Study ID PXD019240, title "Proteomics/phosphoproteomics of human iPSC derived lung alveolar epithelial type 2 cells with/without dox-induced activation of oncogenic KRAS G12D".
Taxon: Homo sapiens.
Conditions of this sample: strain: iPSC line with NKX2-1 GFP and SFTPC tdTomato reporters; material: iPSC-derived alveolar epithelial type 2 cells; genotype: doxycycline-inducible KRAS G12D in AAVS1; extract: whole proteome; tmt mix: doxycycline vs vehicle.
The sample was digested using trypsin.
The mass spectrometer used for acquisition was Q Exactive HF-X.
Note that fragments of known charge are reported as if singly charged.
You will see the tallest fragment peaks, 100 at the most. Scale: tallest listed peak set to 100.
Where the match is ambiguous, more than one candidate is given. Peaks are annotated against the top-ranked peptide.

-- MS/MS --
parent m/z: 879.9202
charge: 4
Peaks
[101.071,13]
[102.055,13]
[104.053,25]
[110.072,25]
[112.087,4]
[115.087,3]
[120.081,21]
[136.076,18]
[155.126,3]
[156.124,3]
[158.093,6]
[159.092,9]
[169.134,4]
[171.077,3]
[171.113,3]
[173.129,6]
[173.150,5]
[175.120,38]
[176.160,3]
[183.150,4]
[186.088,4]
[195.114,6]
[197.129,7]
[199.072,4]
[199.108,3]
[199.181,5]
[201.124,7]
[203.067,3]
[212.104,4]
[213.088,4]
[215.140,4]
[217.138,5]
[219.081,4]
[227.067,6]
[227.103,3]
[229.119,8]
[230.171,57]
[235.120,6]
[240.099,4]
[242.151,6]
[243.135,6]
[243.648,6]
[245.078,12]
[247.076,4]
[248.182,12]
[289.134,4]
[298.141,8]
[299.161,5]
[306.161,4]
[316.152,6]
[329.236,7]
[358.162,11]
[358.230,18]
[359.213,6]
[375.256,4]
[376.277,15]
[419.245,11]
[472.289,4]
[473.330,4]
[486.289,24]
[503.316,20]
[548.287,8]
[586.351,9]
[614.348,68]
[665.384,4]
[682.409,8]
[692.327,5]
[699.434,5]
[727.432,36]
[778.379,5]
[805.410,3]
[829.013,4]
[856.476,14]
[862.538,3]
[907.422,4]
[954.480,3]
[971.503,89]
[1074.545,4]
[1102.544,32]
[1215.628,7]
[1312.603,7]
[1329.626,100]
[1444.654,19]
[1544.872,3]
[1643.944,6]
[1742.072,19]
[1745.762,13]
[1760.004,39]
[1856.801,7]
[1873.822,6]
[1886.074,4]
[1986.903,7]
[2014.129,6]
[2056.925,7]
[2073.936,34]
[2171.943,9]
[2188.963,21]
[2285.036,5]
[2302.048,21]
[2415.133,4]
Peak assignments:
y1: 175.120
y2: 306.161
y3: 419.245
y4: 548.287
y6: 778.379
y7: 907.422
y10: 1329.626
y11: 1444.654
y13: 1745.762
y14: 1873.822
y15: 1986.903
y16: 2073.936
y17: 2188.963
y18: 2302.048
y19: 2415.133
b1: 358.230
b2: 486.289
b3: 614.348
b4: 727.432
b5: 856.476
b6: 971.503
b7: 1102.544
b8: 1215.628
y1-NH3: 158.093
y2-NH3: 289.134
y10-NH3: 1312.603
y14-NH3: 1856.801
y16-NH3: 2056.925
y17-NH3: 2171.943
y18-NH3: 2285.036
b6-NH3: 954.480
a3: 586.351
a4: 699.434
a7: 1074.545
int. SL-CO: 173.129
int. SL: 201.124
int. DS: 203.067
int. LE-CO: 215.140
int. DM-CO: 219.081
int. ED-H2O: 227.067
int. ID: 229.119
int. QL: 242.151
int. LE: 243.135
int. ED: 245.078
int. DM: 247.076
int. IDS-H2O: 298.141
int. IDS: 316.152
int. LED: 358.162
imm Q: 101.071
imm E: 102.055
imm M: 104.053
imm H: 110.072
imm R-NH3: 112.087
imm W: 159.092
tag ion: 230.171
Top candidate: (tmt)-QQQLEDMIIDSLQWDDHREETEELMR - 99%
Modifications: a TMT 6/10/11-plex tag on the N-terminus | Intensity explained: 74% | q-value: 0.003 | Protein match: Utrophin (UTRN, P46939) | Location: 2328-2353 | Taxon: Homo sapiens | Precursor neutral mass: 3515.652 Da | Residues whose order the peaks leave open: W14-D15, H17-E19, T21-E22